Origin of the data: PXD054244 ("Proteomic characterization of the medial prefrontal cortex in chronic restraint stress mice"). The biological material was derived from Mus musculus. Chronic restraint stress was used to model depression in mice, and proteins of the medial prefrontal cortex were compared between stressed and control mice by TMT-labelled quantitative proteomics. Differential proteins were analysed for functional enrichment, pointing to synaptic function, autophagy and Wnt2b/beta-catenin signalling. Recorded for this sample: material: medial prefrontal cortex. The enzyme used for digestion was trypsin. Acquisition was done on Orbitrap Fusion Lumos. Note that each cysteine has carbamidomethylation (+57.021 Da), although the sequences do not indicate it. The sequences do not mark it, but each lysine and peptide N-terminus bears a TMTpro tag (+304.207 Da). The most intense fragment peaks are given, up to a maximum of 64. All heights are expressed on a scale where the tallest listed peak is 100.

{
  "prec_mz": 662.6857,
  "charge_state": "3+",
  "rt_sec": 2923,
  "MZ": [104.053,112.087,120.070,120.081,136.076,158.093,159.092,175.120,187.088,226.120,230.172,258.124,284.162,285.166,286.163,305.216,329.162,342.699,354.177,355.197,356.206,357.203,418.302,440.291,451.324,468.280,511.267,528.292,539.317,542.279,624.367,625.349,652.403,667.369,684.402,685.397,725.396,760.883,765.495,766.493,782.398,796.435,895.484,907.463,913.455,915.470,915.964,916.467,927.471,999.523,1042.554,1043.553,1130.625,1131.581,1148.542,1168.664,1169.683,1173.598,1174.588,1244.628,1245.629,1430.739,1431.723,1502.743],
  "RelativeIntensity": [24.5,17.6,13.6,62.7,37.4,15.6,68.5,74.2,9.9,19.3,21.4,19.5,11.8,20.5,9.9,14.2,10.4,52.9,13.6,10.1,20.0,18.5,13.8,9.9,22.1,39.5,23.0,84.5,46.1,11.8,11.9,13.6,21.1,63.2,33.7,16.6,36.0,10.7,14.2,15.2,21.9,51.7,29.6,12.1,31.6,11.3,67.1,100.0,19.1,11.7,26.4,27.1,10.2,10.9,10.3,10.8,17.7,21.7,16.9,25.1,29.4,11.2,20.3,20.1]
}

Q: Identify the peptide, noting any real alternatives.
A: YAWAMFLDRPQQR (firm)

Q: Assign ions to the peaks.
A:
- Imm-M, 104.053
- Imm-R-NH3, 112.087
- Imm-F, 120.081
- Imm-Y, 136.076
- y1-NH3, 158.093
- Imm-W, 159.092
- y1, 175.120
- int. PQ, 226.120
- int. AW, 258.124
- y2-H2O, 285.166
- cleaved tag, 305.216
- int. AWA, 329.162
- y5²⁺, 342.699
- int. PQQ, 354.177
- b1, 468.280
- y4-NH3, 511.267
- y4, 528.292
- b2, 539.317
- y5-NH3, 667.369
- b3, 725.396
- y6-NH3, 782.398
- b4, 796.435
- y7-NH3, 895.484
- b5, 927.471
- y8-NH3, 1042.554
- y8-NH3 M+1, 1043.553
- y9-NH3, 1173.598
- y10-NH3, 1244.628
- y10-NH3 M+1, 1245.629

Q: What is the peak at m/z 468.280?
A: m/z 468.280 is identified as b1, representing the first residue (Y), charge 1+.

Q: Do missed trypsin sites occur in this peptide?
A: No.

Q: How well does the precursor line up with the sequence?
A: Calculation gives m/z 662.6828, hence an error of +4.3 ppm.